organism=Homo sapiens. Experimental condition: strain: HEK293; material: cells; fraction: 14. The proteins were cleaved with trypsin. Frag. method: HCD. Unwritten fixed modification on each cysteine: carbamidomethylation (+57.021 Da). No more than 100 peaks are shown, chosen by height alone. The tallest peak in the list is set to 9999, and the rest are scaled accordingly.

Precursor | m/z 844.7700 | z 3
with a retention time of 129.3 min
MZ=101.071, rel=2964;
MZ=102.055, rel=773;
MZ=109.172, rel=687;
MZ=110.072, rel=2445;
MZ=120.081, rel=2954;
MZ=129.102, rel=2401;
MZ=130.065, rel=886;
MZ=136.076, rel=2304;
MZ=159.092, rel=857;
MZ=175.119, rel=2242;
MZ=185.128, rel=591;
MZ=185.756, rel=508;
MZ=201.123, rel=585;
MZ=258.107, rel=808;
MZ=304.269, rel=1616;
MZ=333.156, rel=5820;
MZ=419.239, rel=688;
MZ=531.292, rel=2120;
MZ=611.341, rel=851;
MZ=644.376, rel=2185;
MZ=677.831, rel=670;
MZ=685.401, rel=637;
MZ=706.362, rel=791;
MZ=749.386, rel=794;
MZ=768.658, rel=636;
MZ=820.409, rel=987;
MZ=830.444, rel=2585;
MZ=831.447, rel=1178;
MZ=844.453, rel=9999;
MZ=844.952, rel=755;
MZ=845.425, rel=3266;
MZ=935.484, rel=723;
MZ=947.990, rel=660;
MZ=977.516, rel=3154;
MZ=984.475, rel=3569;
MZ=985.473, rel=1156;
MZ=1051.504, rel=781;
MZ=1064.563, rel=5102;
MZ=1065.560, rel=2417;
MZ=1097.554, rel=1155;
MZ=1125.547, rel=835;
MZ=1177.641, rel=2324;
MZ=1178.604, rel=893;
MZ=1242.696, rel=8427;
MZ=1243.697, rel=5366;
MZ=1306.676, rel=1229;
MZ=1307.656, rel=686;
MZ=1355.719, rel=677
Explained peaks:
ion	m/z
immonium Q	101.071
immonium E	102.055
immonium F	120.081
immonium W	159.092
y1	175.119
int AL	185.128
a2	201.123
int QE	258.107
y4	531.292
y5	644.376
b13++	677.831
y6	830.444
y6 isotope	831.447
y7	977.516
b10	984.475
b10 isotope	985.473
y8	1064.563
y8 isotope	1065.560
b11	1097.554
y9	1177.641
y10	1306.676
Match: LDRDPASGTALQEISFWLNLER isolated at M+1, good, 90%
Modifications: none | Calculated monoisotopic mass: 2530.2816 Da | Backbone bonds with an ion: 10 of 21 | Protein: Cytoplasmic dynein 1 heavy chain 1 (DYNC1H1, Q14204) | Residues: 262-283 | Species: Homo sapiens | Neutral mass: 2531.288 Da (M+1 peak)